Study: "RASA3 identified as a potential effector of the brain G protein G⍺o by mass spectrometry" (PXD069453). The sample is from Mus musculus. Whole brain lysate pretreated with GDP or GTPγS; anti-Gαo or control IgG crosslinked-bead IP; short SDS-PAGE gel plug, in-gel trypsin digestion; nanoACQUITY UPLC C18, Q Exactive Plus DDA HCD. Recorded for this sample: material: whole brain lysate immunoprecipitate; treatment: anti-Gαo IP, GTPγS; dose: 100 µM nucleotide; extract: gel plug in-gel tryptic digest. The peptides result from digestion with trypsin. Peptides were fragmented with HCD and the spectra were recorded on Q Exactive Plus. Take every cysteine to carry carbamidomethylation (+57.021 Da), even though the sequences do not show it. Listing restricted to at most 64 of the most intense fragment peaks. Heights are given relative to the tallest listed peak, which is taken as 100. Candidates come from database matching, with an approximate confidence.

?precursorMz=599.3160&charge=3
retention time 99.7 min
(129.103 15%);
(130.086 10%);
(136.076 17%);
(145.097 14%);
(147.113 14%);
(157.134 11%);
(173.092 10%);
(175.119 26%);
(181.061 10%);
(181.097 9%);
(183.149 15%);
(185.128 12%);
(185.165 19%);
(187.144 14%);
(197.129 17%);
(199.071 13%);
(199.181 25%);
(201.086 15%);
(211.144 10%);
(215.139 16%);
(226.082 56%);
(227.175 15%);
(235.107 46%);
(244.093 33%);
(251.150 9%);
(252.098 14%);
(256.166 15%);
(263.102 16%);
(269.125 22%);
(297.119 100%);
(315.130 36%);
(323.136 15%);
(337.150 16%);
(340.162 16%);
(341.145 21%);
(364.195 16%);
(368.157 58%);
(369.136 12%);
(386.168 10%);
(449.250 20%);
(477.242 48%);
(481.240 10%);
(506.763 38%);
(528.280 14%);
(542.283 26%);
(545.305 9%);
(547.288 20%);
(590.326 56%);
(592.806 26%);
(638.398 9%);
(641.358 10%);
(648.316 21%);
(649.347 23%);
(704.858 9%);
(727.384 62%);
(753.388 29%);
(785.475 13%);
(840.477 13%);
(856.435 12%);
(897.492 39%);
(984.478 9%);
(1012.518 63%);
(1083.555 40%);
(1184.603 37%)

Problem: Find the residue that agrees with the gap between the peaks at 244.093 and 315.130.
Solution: Gap 71.037: alanine (A), residue mass 71.037.

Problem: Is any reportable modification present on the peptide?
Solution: Yes. To report: deamidation on N9.

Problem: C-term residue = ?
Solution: The residue is arginine (R).

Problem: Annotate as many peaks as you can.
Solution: 175.119 is y1 +R | 477.242 is y4 +SQS | 590.326 is y5 +L | 727.384 is y6 +H | 364.195 is y6 2+ | 840.477 is y7 +L | 897.492 is y8 +G | 449.250 is y8 2+ | 1012.518 is y9 +N(deam) | 506.763 is y9 2+ | 1083.555 is y10 +A | 542.283 is y10 2+ | 1184.603 is y11 +T | 592.806 is y11 2+ | 649.347 is y12 2+ +L | 244.093 is b2 +EN | 315.130 is b3 +A | 386.168 is b4 +A | 226.082 is b2-H2O | 297.119 is b3-H2O | 368.157 is b4-H2O | 481.240 is b5-H2O | 145.097 is TA-CO internal | 157.134 is AL-CO internal | 173.092 is TA internal | 185.128 is AL internal | 187.144 is LT-CO internal | 197.129 is LT-H2O internal | 199.181 is LL-CO internal | 215.139 is LT internal | 227.175 is LL internal | 251.150 is LH internal | 256.166 is AAL internal

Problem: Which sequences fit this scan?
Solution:
1. ENAALLTAN(deam)GLHLSQSR: near certain